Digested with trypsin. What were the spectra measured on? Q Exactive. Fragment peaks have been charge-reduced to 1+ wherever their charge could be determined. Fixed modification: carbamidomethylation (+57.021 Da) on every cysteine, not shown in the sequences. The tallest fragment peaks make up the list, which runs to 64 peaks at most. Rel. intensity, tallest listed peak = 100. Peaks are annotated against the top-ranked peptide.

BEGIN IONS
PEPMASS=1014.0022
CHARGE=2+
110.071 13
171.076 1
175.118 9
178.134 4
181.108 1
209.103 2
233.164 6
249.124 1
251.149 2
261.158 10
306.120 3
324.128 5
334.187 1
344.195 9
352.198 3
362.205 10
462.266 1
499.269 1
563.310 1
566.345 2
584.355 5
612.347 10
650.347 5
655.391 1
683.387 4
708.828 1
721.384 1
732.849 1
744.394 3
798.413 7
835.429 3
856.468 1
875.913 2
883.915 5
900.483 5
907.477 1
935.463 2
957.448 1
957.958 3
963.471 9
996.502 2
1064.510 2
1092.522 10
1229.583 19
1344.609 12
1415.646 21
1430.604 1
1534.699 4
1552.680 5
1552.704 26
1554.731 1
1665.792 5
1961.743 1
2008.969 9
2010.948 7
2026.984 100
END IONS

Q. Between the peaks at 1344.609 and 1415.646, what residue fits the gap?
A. gap=71.037; residue=alanine (A); residue mass=71.037

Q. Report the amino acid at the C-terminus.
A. Residue: arginine (R).

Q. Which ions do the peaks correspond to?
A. 110.071 [H immonium], 175.118 [y1], 181.108 [int HA-CO], 209.103 [int HA], 233.164 [a2], 249.124 [int FT], 251.149 [int LH], 261.158 [b2], 324.128 [int HAD], 334.187 [int TLH-H2O], 344.195 [b3-H2O], 352.198 [int TLH], 362.205 [b3], 462.266 [y4], 563.310 [y5], 584.355 [a5], 612.347 [b5], 650.347 [y6], 655.391 [a6], 683.387 [b6], 721.384 [y7], 732.849 [b13++], 798.413 [b7], 835.429 [y8], 883.915 [y16++], 907.477 [a8], 935.463 [b8], 957.448 [y17++], 957.958 [y17++ isotope], 963.471 [y9], 1064.510 [b9], 1092.522 [y10], 1229.583 [y11], 1344.609 [y12], 1415.646 [y13], 1534.699 [y14-H2O], 1552.704 [y14], 1665.792 [y15], 2026.984 [prec]

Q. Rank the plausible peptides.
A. {"IFTLHADHEQNASTSTVR": "99%"}

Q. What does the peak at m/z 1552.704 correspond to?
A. m/z 1552.704 is identified as y14, representing the last 14 residues (HADHEQNASTSTVR), charge 1+.

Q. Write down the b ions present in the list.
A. b2, b3, b5, b6, b7, b8, b9 and b13.

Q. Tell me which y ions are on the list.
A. y1, y4, y5, y6, y7, y8, y9, y10, y11, y12, y13, y14, y15, y16 and y17.

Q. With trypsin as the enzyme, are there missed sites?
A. Zero.